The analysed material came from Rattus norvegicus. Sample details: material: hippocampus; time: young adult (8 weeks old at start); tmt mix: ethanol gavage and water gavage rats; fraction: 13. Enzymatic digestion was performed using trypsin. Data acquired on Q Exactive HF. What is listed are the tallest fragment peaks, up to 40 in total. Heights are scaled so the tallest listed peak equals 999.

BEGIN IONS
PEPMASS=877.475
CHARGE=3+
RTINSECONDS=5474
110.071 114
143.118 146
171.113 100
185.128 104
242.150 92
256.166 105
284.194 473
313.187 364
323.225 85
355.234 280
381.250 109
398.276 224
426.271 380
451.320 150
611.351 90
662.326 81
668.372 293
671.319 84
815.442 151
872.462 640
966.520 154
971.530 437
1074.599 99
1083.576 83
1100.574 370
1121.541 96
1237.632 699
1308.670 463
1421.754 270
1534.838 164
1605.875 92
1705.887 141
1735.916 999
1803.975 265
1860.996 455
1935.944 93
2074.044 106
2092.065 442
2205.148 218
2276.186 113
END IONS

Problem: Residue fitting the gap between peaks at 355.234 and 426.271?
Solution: That is a gap of 71.037, so it matches alanine (A) (residue mass 71.037).

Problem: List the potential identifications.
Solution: {"GLIAAIC(cam)AGPTALLAHEVGFGC(cam)K(tmtpro)": "confident"}

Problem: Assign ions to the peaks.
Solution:
H immonium	110.071
a2+	143.118
b2+	171.113
int. IA	185.128
int. IAA	256.166
b3+	284.194
b4+	355.234
a5+	398.276
b5+	426.271
y1+	451.320
y2+	611.351
y3+	668.372
y4+	815.442
y5+	872.462
y16++	966.520
y6+	971.530
y7+	1100.574
y8+	1237.632
y9+	1308.670
y10+	1421.754
y11+	1534.838
y12+	1605.875
y14+	1803.975
y15+	1860.996
y17-H2O+	2074.044
y17+	2092.065
y18+	2205.148
y19+	2276.186

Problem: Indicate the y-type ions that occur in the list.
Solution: y1, y2, y3, y4, y5, y6, y7, y8, y9, y10, y11, y12, y14, y15, y16, y17, y18 and y19.

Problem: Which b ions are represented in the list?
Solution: b2, b3, b4 and b5.

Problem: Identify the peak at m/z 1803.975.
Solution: Ion y14+ is the peak at m/z 1803.975: the last 14 residues (PTALLAHEVGFGCK), charge 1+.